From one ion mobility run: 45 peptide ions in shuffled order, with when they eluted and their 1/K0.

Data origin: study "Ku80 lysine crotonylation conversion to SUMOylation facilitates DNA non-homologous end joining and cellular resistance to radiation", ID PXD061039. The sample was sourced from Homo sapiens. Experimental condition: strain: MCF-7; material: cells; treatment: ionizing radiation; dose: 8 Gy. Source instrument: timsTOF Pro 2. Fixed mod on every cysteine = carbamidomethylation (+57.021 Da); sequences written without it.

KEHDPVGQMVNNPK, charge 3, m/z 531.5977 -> 1/K0 0.835, RT 6.8 min
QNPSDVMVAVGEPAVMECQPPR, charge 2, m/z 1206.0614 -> 1/K0 1.254, RT 52.9 min
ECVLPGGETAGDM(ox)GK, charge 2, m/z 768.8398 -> 1/K0 1.024, RT 15.3 min
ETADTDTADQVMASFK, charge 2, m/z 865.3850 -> 1/K0 1.093, RT 43.5 min
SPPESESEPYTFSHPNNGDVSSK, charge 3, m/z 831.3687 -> 1/K0 0.965, RT 18.4 min
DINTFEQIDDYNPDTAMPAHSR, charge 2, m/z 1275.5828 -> 1/K0 1.303, RT 50.2 min
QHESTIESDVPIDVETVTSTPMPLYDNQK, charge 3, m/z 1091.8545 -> 1/K0 1.082, RT 64.8 min
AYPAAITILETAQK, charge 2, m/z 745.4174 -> 1/K0 1.095, RT 54.3 min
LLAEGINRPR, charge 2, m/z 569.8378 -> 1/K0 0.946, RT 10.7 min
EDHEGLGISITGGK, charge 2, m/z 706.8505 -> 1/K0 0.983, RT 23.9 min
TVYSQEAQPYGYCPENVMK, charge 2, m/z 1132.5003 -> 1/K0 1.219, RT 37.6 min
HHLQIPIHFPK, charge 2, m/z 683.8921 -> 1/K0 1.042, RT 26.0 min
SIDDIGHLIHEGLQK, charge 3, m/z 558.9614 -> 1/K0 0.833, RT 46.3 min
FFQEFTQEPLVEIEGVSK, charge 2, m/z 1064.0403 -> 1/K0 1.227, RT 74.2 min
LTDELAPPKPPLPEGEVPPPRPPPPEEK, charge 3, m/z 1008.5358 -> 1/K0 1.051, RT 43.4 min
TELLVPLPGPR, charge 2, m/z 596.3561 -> 1/K0 0.926, RT 52.7 min
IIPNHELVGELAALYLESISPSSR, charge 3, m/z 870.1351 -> 1/K0 0.986, RT 82.7 min
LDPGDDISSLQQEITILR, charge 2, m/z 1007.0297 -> 1/K0 1.196, RT 77.1 min
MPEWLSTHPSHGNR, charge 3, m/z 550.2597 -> 1/K0 0.835, RT 14.9 min
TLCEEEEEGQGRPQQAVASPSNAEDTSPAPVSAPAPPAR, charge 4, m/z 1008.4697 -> 1/K0 1.121, RT 30.4 min
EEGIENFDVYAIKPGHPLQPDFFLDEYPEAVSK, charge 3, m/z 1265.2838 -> 1/K0 1.120, RT 77.3 min
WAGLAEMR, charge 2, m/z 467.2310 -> 1/K0 0.819, RT 28.6 min
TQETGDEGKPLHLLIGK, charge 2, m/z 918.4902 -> 1/K0 1.162, RT 27.1 min
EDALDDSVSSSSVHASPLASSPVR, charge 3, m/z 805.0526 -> 1/K0 0.944, RT 37.3 min
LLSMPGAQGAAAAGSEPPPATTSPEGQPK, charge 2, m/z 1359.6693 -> 1/K0 1.336, RT 37.4 min
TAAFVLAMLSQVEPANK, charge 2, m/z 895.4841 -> 1/K0 1.210, RT 79.0 min
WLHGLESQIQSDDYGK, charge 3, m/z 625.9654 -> 1/K0 0.847, RT 33.8 min
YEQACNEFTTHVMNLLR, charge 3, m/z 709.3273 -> 1/K0 0.903, RT 58.3 min
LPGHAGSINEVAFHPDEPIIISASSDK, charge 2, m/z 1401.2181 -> 1/K0 1.334, RT 48.2 min
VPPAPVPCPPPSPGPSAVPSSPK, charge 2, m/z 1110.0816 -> 1/K0 1.245, RT 37.4 min
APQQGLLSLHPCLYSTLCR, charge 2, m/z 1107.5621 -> 1/K0 1.295, RT 54.4 min
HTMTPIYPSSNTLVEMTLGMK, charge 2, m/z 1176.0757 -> 1/K0 1.290, RT 67.1 min
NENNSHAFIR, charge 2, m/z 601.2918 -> 1/K0 0.922, RT 4.5 min
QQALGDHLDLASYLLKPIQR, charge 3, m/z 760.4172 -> 1/K0 1.043, RT 64.5 min
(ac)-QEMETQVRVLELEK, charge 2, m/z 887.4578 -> 1/K0 1.167, RT 69.0 min
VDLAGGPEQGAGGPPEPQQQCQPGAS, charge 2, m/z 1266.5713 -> 1/K0 1.252, RT 31.2 min
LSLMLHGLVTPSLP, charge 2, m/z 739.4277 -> 1/K0 1.036, RT 76.6 min
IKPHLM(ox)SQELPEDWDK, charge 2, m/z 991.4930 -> 1/K0 1.170, RT 25.0 min
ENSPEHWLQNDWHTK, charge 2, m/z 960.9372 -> 1/K0 1.131, RT 28.2 min
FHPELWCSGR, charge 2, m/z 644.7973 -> 1/K0 0.936, RT 24.7 min
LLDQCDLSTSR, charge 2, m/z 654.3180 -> 1/K0 0.953, RT 20.2 min
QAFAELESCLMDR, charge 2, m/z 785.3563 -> 1/K0 1.055, RT 55.3 min
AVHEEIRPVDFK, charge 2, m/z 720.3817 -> 1/K0 1.007, RT 14.4 min
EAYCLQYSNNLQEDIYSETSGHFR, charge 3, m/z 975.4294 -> 1/K0 1.041, RT 57.7 min
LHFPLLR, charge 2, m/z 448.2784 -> 1/K0 0.835, RT 36.7 min